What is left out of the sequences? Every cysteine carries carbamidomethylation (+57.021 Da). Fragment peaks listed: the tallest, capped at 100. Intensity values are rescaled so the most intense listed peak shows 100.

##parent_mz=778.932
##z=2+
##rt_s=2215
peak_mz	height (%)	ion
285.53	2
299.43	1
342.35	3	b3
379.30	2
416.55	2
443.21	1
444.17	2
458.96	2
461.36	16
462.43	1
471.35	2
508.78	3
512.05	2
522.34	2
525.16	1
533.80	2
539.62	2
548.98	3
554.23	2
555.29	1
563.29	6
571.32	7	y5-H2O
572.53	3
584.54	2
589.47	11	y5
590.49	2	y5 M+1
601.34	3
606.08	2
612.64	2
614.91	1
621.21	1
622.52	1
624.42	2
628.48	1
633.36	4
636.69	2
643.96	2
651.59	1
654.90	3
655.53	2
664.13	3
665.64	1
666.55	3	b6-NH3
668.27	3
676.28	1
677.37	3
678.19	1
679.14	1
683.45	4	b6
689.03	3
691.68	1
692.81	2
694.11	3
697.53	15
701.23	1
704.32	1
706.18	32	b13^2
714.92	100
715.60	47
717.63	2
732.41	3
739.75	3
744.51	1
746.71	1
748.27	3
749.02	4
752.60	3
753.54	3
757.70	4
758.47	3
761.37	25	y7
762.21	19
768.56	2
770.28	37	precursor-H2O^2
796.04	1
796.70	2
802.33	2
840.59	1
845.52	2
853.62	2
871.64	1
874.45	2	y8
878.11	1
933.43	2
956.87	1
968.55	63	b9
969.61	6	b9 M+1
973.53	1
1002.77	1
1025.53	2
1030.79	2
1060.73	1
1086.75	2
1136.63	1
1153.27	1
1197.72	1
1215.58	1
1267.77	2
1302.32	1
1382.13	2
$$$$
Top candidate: GQRELVIGDRQTGK (99%)
Mods: none
Molecular formula: C64H113N23O22
Matched intensity: 35%
Bond coverage: 5 of 13
Taxon: Rhizobium leguminosarum

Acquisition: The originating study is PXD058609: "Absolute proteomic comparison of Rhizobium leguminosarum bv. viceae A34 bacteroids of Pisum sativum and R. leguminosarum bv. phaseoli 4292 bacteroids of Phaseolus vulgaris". Bacteroids purified from nodules, proteins acetone-precipitated, reduced, alkylated, digested with trypsin/Lys-C, spiked with Hi3 Phos B standard; nanoACQUITY UPLC 100 min gradient, LTQ-Orbitrap. Conditions of this sample: material: root nodule bacteroids. Digestion enzyme: trypsin. Fragmentation: CID; instrument: LTQ Orbitrap. Low-resolution MS/MS; allow 0.5 m/z on fragment masses.